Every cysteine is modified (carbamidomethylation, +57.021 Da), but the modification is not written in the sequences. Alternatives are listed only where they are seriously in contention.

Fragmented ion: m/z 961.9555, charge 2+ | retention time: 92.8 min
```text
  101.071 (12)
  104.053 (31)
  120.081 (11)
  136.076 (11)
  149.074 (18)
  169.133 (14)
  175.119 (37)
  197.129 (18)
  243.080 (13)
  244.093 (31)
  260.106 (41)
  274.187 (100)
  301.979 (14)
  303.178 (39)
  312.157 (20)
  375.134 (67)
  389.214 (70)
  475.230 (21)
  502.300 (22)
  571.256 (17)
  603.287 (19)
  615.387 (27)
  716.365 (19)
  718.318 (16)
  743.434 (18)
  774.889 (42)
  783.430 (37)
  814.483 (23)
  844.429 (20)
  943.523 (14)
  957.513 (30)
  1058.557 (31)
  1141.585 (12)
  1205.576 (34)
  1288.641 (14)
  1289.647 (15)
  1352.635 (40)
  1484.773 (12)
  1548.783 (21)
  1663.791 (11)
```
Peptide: MQDPVFM[+15.9949]DEAQLIDVR (99%)
Modifications: oxidation on M7
Chemical formula: C82H131N21O28S2
Error: +2.6 ppm
Backbone bonds with an ion: 13 of 15
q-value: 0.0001
Measured neutral mass: 1921.896 Da
Stretches of unproven order: M1-Q2, P4-V5
Ions assigned:
175.119 → y1 +R
274.187 → y2 +V
389.214 → y3 +D
502.300 → y4 +I
615.387 → y5 +L
743.434 → y6 +Q
814.483 → y7 +A
943.523 → y8 +E
1058.557 → y9 +D
1205.576 → y10 +M[+15.9949]
603.287 → y10 2+
1352.635 → y11 +F
1548.783 → y13 +PV
774.889 → y13 2+
1663.791 → y14 +D
260.106 → b2 +MQ
375.134 → b3 +D
571.256 → b5 +PV
718.318 → b6 +F
1141.585 → y10-CH4SO
1484.773 → y13-CH4SO
243.080 → b2-NH3
169.133 → PV-CO internal
197.129 → PV internal
244.093 → QD internal
312.157 → DPV internal
101.071 → immonium Q
104.053 → immonium M
120.081 → immonium F

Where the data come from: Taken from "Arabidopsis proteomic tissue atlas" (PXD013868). The sample originates from Arabidopsis thaliana. Enzyme: trypsin. The measurements used Q Exactive HF as the mass spectrometer and HCD for fragmentation.